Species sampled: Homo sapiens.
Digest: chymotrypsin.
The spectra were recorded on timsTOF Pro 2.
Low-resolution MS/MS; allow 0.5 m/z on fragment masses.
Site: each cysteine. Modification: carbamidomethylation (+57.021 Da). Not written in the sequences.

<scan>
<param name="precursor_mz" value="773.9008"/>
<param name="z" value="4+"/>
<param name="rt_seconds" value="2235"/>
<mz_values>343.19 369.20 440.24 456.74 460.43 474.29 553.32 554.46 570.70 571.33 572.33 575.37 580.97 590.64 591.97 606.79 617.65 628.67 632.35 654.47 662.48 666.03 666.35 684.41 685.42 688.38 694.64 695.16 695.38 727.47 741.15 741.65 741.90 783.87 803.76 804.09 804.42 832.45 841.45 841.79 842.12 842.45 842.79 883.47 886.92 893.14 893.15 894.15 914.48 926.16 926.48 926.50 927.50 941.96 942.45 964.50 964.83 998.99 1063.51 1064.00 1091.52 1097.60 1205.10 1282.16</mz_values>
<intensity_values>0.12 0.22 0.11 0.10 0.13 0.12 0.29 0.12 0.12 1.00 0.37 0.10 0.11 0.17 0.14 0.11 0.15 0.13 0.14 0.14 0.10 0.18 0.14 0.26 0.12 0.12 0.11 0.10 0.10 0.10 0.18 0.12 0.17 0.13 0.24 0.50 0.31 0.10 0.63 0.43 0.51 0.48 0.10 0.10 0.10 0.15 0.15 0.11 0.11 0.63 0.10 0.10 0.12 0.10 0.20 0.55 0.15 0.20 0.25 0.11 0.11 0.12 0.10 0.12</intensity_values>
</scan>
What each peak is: y5 474.29; y6 +P 571.33; y7 +L 684.41; y13(2+) 662.48; b19(2+) 942.45; b21(2+) +LE 1063.51; b24(2+) +GKV 1205.10; b24(3+) 804.09; b25(3+) +L 841.45; b28(3+) +PGV 926.16; b29(3+) +D 964.50; y6-H2O 553.32; y7-H2O or b20(3+) 666.35; b20(2+) or y21(2+) 998.99; b22(2+) or y23(2+) 1091.52; y11 or b10 1097.60; y6-H2O+i 554.46; y6+i 572.33; y7+i 685.42
Peptide call: NTEDKVSHVSTGGGASLELLEGKVLPGVDAL, probability 0.90
PTMs: none
Formula: C133H222N36O48
Monoisotopic mass: 3091.6037 Da
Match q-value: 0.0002
From protein: Phosphoglycerate kinase 1 (PGK1, P00558)
Residues: 384-414
Species: Homo sapiens
Order not fixed by the main ion series: N1-E18, L20-E21, G22-V24, G27-V28, A30-L31